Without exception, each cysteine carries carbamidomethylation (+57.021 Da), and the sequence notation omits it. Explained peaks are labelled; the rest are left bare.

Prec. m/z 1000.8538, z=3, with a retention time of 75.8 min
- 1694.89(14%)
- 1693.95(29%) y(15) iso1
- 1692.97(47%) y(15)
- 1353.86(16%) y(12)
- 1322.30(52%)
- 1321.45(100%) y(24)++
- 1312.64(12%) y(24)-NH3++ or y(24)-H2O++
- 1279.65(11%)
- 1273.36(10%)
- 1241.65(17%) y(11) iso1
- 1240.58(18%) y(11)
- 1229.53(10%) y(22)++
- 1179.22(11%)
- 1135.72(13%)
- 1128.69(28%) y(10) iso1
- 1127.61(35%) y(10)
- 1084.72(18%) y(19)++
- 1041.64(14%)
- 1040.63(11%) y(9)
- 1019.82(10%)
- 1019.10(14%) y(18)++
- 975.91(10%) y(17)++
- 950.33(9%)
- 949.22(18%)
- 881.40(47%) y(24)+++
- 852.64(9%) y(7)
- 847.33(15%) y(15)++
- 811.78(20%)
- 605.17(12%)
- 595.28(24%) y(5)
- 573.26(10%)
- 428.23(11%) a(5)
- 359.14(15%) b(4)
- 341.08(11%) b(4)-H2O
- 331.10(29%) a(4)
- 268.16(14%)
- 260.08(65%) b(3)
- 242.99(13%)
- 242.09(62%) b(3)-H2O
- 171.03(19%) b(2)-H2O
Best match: TSAVPSTSTMSQEPELLISGMEKPLPLR as its M+1 isotope
Est. probability: 85%
Elemental formula: C129H219N33O44S2
Explained intensity: 74%
Backbone bonds with an ion: 13 of 27
Protein: Stimulator of interferon genes protein (STING1, Q86WV6)
Position in protein: 348-375
Observed mass: 2999.540 Da (M+1 peak)
Order taken from the database: T1-A3, P5-S6, T7-T9, Q12-E13, P14-L16, G20-M21, E22-K23, P24-R28

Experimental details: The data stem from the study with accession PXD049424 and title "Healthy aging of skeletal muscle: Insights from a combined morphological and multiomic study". Taxon: Homo sapiens. Experimental condition: material: skeletal muscle biopsy; clinical group: healthy (no neuromuscular disorder); extract: whole tissue protein lysate, tryptic digest. Protein cleavage by trypsin. The peptide ions were fragmented by HCD; the mass spectrometer was Orbitrap Fusion Lumos. Fragments were measured at unit resolution, so match them within 0.5 m/z.